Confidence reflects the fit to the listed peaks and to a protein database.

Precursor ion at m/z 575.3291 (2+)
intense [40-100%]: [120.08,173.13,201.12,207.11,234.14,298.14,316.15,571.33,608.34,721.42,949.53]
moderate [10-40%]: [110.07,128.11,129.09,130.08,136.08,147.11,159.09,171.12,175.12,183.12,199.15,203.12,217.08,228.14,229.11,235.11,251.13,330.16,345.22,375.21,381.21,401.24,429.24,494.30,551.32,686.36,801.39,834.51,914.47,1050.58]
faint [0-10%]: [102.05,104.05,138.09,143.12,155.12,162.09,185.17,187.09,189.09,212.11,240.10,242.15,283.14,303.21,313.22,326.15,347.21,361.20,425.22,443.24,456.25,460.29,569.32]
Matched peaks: 120.08 [imm(F)] | 147.11 [y1] | 173.13 [a2] | 189.09 [internal TD-28] | 201.12 [b2] | 217.08 [internal TD] | 298.14 [b3-18] | 316.15 [b3] | 330.16 [internal TDL] | 375.21 [internal GGLF] | 381.21 [y3] | 401.24 [a4] | 429.24 [b4] | 494.30 [y4] | 551.32 [y5] | 608.34 [y6] | 721.42 [y7] | 834.51 [y8] | 949.53 [y9] | 1050.58 [y10]
Putative IDs:
- VTDLIGGLFSK | high, 99%
Modified residues: none; Chemical formula: C53H88N12O16; Theoretical neutral mass: 1148.6441 Da; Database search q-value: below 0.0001; Protein match: Mitochondrial import inner membrane translocase subunit TIM44 (TIMM44, F1NU71); Location: 282-292; Organism: Gallus gallus; Precursor neutral mass: 1148.644 Da
Likely also present: SFLDDPIWR/2 at m/z 574.79, with 175.12 [y1] | 235.11 [b2] | 361.20 [y2] | 571.33 [y4] | 686.36 [y5] | 801.39 [y6] | 914.47 [y7]

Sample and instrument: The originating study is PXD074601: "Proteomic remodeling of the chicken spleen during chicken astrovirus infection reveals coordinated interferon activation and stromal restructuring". Taxonomy: Gallus gallus. Sample conditions: strain: specific-pathogen-free White Leghorn; material: spleen; time: 4 days post-infection. Peptides were generated by digestion with trypsin. Spectra from Q Exactive.